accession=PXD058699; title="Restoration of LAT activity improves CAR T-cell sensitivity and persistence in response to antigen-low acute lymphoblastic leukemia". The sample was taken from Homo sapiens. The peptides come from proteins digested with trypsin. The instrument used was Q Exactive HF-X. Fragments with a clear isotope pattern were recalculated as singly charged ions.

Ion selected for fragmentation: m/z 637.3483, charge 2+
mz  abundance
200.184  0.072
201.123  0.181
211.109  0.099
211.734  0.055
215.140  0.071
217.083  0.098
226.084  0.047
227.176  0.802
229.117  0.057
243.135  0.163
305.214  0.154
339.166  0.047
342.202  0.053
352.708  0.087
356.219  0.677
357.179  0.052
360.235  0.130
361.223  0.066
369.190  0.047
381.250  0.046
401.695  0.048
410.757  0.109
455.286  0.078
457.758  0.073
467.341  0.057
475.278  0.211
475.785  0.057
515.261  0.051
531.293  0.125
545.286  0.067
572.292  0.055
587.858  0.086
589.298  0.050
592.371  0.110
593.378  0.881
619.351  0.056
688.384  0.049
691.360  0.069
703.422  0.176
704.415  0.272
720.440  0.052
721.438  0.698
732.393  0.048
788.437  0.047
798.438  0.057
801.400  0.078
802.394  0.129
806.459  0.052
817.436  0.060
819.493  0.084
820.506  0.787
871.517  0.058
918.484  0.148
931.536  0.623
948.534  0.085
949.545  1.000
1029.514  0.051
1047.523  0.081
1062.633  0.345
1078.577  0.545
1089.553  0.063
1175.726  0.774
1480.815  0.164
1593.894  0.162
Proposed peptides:
#1 LLEVQGS[+79.9663]R[+6.0201]PGK[+4.0251]	secure
Bonds covered: 6 of 10; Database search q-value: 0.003; Measured neutral mass: 1272.682 Da; Stretches of unproven order: G6-S7, P9-K11
Assignments: int. EV-CO (201.123) | int. EV-H2O (211.109) | int. LE-CO (215.140) | b2+ (227.176) | int. EV (229.117) | int. LE (243.135) | y3+ (305.214) | int. EVQ-H2O (339.166) | int. LEV (342.202) | b3+ (356.219) | int. EVQ (357.179) | y7-H3PO4++ (361.223) | y7-NH3++ (401.695) | y8-H3PO4++ (410.757) | b4+ (455.286) | y4+ (467.341) | y9-H3PO4++ (475.278) | y9-H2O++ (515.261) | y10-NH3++ (572.292) | y6-H3PO4+ (593.378) | y6+ (691.360) | y7-H3PO4+ (721.438) | y7-H2O+ (801.400) | y7-NH3+ (802.394) | y8-H3PO4+ (820.506) | b8-H3PO4+ (871.517) | y8+ (918.484) | y9-H3PO4+ (949.545) | y9-H2O+ (1029.514) | y9+ (1047.523) | y10-H3PO4+ (1062.633)